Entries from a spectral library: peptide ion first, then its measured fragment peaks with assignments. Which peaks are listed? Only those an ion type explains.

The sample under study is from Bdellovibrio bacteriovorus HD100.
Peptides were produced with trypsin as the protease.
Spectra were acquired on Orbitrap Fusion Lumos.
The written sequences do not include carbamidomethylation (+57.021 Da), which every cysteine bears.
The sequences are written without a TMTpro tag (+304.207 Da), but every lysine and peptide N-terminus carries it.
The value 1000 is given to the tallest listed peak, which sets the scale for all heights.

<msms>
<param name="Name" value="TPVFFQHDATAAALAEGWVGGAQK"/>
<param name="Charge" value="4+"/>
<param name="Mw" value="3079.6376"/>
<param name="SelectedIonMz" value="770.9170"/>
<mz>1024.578 1017.024 1016.524 988.013 923.490 887.971 863.524 831.431 822.427 795.913 764.457 760.395 751.389 724.876 674.352 650.414 638.834 602.382 579.377 562.350 451.319 432.266 406.261 305.214 290.192 281.678 258.108 244.107 216.112 201.086 159.091</mz>
<intensity>86 180 116 53 111 231 116 1000 58 632 687 308 186 190 164 103 160 44 244 95 457 35 97 55 30 30 40 40 31 43 590</intensity>
<assignment>"b6" "b17^2 M+1" "b17^2" "b16^2" "b15^2" "b14^2" "y6" "b13^2" "b13-H2O^2" "b12^2" "y5" "b11^2" "b11-H2O^2" "b10^2" "b9^2" "y3" "b8^2" "b3" "y2" "y2-NH3" "y1" "y6^2" "b1" "cleaved tag" "y2^2" "y2-NH3^2" "int. AEG" "int. GW" "int. GW-CO" "int. AE" "Imm-W"</assignment>
</msms>
How sure: 99%